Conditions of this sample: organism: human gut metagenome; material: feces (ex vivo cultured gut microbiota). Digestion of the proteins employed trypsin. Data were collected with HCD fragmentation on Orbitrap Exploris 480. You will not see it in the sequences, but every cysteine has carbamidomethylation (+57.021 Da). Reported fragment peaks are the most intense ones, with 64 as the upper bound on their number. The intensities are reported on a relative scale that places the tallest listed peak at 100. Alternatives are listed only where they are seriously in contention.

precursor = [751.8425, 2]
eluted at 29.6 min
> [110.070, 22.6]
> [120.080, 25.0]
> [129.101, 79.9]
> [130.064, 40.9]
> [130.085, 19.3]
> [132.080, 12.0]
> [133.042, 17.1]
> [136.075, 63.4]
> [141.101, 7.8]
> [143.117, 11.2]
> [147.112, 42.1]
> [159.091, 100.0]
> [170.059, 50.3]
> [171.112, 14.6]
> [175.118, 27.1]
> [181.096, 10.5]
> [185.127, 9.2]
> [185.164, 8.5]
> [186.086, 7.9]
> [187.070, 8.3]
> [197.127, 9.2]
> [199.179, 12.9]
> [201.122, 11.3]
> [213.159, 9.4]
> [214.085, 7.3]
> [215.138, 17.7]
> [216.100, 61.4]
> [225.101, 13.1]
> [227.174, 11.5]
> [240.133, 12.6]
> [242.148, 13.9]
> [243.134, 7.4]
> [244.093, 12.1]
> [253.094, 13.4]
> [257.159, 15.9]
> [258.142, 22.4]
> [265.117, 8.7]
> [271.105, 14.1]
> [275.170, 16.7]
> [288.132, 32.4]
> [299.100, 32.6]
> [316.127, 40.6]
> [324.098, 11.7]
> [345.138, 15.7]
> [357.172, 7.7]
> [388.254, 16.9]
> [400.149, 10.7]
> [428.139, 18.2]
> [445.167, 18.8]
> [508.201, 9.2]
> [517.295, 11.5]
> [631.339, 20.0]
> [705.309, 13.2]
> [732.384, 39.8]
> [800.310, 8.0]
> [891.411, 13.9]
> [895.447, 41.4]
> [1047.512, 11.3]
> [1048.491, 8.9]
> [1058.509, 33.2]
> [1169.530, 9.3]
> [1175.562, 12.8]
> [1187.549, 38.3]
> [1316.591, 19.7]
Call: WEEYYTNEIQK
Reliability: 0.99
Intensity explained: 57%
Bond coverage: 10 of 10
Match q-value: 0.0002
Order not shown by the fragments: none
What each peak is:
m/z 147.112: y1+
m/z 275.170: y2+
m/z 388.254: y3+
m/z 517.295: y4+
m/z 631.339: y5+
m/z 732.384: y6+
m/z 895.447: y7+
m/z 1058.509: y8+
m/z 1187.549: y9+
m/z 1316.591: y10+
m/z 316.127: b2+
m/z 445.167: b3+
m/z 129.101: y1-H2O+
m/z 130.085: y1-NH3+
m/z 257.159: y2-H2O+
m/z 258.142: y2-NH3+
m/z 1169.530: y9-H2O+
m/z 288.132: a2+
m/z 215.138: int. EI-CO
m/z 242.148: int. IQ
m/z 243.134: int. EI
m/z 244.093: int. NE
m/z 265.117: int. YT
m/z 345.138: int. TNE
m/z 357.172: int. NEI
m/z 508.201: int. YTNE
m/z 136.075: imm Y
m/z 159.091: imm W